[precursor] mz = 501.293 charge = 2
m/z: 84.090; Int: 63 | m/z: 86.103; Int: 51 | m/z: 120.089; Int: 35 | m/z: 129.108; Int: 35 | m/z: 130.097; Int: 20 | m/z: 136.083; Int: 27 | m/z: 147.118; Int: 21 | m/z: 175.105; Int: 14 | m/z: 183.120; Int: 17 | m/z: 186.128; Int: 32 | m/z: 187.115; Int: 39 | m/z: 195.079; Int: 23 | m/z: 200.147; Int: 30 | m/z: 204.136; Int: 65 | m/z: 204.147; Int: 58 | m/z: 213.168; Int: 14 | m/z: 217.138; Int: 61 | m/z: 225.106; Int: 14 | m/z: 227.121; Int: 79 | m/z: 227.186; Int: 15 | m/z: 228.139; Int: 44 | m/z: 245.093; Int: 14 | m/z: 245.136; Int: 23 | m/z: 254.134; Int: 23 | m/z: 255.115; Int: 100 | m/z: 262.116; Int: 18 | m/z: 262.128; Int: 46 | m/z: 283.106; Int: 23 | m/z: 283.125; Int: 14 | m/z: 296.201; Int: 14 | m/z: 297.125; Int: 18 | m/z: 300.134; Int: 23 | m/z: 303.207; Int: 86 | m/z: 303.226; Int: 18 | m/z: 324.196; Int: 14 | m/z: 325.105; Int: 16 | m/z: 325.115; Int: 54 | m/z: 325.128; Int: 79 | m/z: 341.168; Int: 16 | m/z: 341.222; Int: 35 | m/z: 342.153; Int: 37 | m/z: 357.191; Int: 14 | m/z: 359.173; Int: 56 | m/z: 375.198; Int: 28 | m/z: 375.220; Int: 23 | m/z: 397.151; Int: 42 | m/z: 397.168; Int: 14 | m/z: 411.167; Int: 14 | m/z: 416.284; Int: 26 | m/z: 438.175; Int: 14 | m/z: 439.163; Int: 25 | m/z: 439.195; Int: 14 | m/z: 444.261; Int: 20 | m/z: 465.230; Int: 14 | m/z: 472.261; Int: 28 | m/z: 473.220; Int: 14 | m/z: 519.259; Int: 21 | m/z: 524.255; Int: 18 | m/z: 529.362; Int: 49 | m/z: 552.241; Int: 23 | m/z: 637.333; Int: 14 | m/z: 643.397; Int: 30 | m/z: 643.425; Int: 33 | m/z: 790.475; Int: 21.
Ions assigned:
y1: 147.118
y2-18: 186.128
y2-17: 187.115
b2-17: 195.079
y2: 204.136
y3: 303.207
b3-18: 341.168
int(NLI): 341.222
b3-17: 342.153
b3: 359.173
y4: 416.284
y8^2: 444.261
int(PFNL): 472.261
b4: 473.220
y5: 529.362
y6: 643.425
y7: 790.475
Match: NPFNLIVGK
Chance of being right: 99%
Chemical formula: C47H76N12O12
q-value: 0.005
Order taken from the database: none

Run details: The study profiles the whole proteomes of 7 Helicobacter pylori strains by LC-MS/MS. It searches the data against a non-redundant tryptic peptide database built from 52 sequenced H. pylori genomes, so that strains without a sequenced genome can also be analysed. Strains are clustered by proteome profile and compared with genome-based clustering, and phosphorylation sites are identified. The sample: organism: Helicobacter pylori. Cleavage enzyme: trypsin.